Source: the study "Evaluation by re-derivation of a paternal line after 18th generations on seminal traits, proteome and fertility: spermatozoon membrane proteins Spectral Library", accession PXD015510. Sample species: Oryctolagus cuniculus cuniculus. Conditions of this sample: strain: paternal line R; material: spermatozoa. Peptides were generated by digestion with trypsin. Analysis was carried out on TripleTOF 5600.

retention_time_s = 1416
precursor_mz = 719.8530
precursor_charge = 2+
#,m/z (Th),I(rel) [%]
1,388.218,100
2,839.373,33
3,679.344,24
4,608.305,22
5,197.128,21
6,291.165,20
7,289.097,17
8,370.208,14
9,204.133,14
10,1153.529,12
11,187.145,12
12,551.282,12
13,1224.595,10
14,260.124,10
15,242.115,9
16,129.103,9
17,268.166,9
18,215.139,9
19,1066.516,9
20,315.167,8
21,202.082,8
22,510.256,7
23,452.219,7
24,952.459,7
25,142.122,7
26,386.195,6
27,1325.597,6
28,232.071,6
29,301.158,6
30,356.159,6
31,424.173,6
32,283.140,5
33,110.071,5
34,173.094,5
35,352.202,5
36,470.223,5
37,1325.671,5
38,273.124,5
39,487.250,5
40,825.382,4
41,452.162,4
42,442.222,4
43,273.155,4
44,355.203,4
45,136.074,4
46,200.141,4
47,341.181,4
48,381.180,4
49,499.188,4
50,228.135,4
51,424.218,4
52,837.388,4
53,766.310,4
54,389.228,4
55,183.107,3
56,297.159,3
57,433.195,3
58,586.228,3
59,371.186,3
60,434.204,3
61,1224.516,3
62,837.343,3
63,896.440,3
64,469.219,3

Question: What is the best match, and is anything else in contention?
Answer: ITASNLC(+57.02)AGYPSGK 0.99

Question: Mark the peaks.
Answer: 388.218 -> y4, 839.373 -> y8, 679.344 -> y7, 608.305 -> y6, 197.128 -> b2-H2O, 291.165 -> y3, 289.097 -> int(C(+57.02)AG), 370.208 -> y4-H2O, 204.133 -> y2, 1153.529 -> y11, 187.145 -> a2, 551.282 -> y5, 260.124 -> int(TAS), 242.115 -> int(PSG), 129.103 -> y1-H2O, 268.166 -> b3-H2O, 215.139 -> b2, 315.167 -> int(SNL), 202.082 -> int(SN), 952.459 -> y9, 1325.597 -> y13, 470.223 -> b5-NH3, 487.250 -> b5, 452.162 -> int(C(+57.02)AGY), 273.155 -> y3-H2O, 355.203 -> b4-H2O, 136.074 -> imm. Y, 200.141 -> int(NL-CO), 228.135 -> int(NL), 371.186 -> y4-NH3